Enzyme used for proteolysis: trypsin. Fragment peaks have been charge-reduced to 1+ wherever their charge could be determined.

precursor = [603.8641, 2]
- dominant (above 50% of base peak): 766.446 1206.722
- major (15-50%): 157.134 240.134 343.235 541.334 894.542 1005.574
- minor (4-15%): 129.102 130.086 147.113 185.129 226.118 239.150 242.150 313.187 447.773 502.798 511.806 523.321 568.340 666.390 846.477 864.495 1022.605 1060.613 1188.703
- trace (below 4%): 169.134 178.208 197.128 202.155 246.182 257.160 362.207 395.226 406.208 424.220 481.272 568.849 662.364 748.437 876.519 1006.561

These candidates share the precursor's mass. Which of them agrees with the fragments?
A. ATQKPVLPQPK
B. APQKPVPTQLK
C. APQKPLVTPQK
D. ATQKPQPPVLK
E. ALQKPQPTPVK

Selected: E, ALQKPQPTPVK.

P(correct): 0.99
Annotated peaks:
  147.11 y_1
  246.18 y_2
  343.24 y_3
  541.33 y_5
  766.45 y_7
  894.54 y_8
  447.77 y_8^2
  1022.61 y_9
  511.81 y_9^2
  568.34 y_10^2
  185.13 b_2
  313.19 b_3
  666.39 b_6
  864.50 b_8
  481.27 b_9^2
  1060.61 b_10
  129.10 y_1-H2O
  130.09 y_1-NH3
  523.32 y_5-H2O
  748.44 y_7-H2O
  1005.57 y_9-NH3
  502.80 y_9-H2O^2
  846.48 b_8-H2O
  157.13 a_2
  1206.72 p
  169.13 internal PV-CO
  197.13 internal PV
  226.12 internal PQ
  242.15 internal LQ
  257.16 internal QK
  395.23 internal PTPV
  424.22 internal PQPT